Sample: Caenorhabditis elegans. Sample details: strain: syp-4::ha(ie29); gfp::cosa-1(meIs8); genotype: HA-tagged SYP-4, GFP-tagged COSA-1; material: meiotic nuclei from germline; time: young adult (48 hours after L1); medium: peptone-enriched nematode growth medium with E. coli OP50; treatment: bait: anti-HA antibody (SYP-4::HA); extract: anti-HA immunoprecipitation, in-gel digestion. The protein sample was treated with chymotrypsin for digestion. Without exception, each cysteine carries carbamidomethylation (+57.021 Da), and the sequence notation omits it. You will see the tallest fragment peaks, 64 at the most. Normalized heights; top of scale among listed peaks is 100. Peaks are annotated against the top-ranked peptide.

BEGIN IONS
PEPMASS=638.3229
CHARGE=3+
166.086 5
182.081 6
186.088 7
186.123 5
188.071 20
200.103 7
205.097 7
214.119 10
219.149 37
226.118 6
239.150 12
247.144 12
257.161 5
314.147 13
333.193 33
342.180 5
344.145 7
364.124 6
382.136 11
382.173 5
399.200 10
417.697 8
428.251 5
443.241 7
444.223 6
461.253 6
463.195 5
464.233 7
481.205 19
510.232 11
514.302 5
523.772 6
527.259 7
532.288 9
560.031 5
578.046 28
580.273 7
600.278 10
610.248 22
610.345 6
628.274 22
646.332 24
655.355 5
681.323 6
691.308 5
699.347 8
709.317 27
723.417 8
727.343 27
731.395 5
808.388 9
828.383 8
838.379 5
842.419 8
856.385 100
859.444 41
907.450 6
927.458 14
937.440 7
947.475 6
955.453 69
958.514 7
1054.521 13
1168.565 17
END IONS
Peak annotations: [(205.10, "y1 +W"), (333.19, "y2 +K"), (461.25, "y3 +Q"), (532.29, "y4 +A"), (646.33, "y5 +N"), (859.44, "y8 +GGV"), (958.51, "y9 +V"), (247.14, "b2 +FV"), (628.27, "b5 +EDH"), (727.34, "b6 +V"), (856.39, "b7 +E"), (955.45, "b8 +V"), (1054.52, "b9 +V"), (1168.57, "b11 +GG"), (443.24, "y3-H2O"), (444.22, "y3-NH3"), (842.42, "y8-NH3"), (838.38, "b7-H2O"), (937.44, "b8-H2O"), (219.15, "a2"), (600.28, "a5"), (699.35, "a6"), (927.46, "a8"), (186.09, "internal-NA"), (186.12, "internal-VN-CO"), (200.10, "internal-AQ"), (214.12, "internal-VN"), (257.16, "internal-QK"), (314.15, "internal-NAQ"), (342.18, "internal-GVNA"), (344.15, "internal-VED"), (364.12, "internal-EDH-H2O"), (382.14, "internal-EDH"), (481.21, "internal-VEDH")]
Candidate: FVEDHVEVVGGVNAQKW - 99%
Molecular formula: C87H129N23O26
Bond coverage: 12 of 16
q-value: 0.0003
From protein: Uncharacterized protein Y92H12BR.3 (Y92H12BR.3, Q9BPN8)
Taxon: Caenorhabditis elegans
Stretches of unproven order: F1-V2, E3-H5